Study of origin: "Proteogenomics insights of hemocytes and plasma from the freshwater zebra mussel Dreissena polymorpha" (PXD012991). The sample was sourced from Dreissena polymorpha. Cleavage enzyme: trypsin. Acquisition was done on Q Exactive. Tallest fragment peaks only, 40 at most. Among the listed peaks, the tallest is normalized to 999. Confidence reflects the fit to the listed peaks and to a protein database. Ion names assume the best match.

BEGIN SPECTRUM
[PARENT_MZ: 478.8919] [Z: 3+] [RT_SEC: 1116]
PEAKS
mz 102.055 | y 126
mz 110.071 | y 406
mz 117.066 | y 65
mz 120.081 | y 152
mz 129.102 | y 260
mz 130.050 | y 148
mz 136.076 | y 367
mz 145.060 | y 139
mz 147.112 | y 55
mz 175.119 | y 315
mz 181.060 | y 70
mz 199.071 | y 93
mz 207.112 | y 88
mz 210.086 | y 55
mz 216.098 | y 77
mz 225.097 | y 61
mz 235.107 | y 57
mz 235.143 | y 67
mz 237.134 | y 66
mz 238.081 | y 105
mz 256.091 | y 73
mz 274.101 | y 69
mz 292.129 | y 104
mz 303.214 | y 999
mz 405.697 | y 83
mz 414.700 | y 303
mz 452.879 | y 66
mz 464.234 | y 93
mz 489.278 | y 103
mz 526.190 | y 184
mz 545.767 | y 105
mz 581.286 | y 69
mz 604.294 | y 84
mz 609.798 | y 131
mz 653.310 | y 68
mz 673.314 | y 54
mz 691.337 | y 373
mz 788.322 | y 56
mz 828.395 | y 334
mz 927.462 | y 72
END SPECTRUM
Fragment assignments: 102.055 (a1), 110.071 (imm(H)), 117.066 (int SG-CO), 130.050 (b1), 136.076 (imm(Y)), 145.060 (int SG), 175.119 (y1), 199.071 (b2-H2O), 207.112 (int AY-CO), 216.098 (int SGA), 225.097 (int HS), 235.107 (int AY), 237.134 (int VH), 256.091 (b3-H2O), 274.101 (b3), 292.129 (int GAY), 303.214 (y2), 405.697 (y7-H2O²⁺), 414.700 (y7²⁺), 464.234 (y8²⁺), 489.278 (y4), 545.767 (y9²⁺), 581.286 (y10²⁺), 609.798 (y11²⁺), 653.310 (y12²⁺), 691.337 (y6), 828.395 (y7), 927.462 (y8)
Candidates:
#1 [Acetyl]-SSGAYVHSDADKR (confident)
Formula: C59H91N19O23; Calculated monoisotopic mass: 1433.6535 Da; Explained intensity: 80%; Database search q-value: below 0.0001; Observed mass: 1433.654 Da; Order taken from the database: S8-D9, A10-D11